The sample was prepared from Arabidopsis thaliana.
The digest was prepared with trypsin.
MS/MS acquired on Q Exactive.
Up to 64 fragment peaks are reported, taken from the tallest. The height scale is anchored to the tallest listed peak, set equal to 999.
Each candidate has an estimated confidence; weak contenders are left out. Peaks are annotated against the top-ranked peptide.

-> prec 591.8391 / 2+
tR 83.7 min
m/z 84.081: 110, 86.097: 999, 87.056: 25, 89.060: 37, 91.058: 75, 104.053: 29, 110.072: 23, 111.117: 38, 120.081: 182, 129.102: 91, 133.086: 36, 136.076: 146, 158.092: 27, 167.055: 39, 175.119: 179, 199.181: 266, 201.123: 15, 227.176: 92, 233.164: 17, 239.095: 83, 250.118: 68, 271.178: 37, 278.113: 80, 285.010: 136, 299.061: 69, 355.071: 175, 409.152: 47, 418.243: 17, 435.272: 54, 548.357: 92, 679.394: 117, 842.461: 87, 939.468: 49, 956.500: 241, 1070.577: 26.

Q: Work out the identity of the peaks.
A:
m/z 175.12: y1
m/z 435.27: y3
m/z 548.36: y4
m/z 679.39: y5
m/z 842.46: y6
m/z 956.50: y7
m/z 227.18: b2
m/z 158.09: y1-NH3
m/z 271.18: y2-NH3
m/z 418.24: y3-NH3
m/z 939.47: y7-NH3
m/z 199.18: a2
m/z 250.12: internal-NY-CO
m/z 278.11: internal-NY
m/z 409.15: internal-NYM
m/z 86.10: imm L/I
m/z 87.06: imm N
m/z 104.05: imm M
m/z 120.08: imm F
m/z 136.08: imm Y

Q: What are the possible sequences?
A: LLNYMLFLR (confident, 99%)

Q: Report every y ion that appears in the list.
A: y1, y3, y4, y5, y6 and y7.

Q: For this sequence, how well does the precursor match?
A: m/z (calc) = 591.8388; error = +0.5 ppm.

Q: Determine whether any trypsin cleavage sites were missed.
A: The peptide contains none.

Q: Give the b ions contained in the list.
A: b2.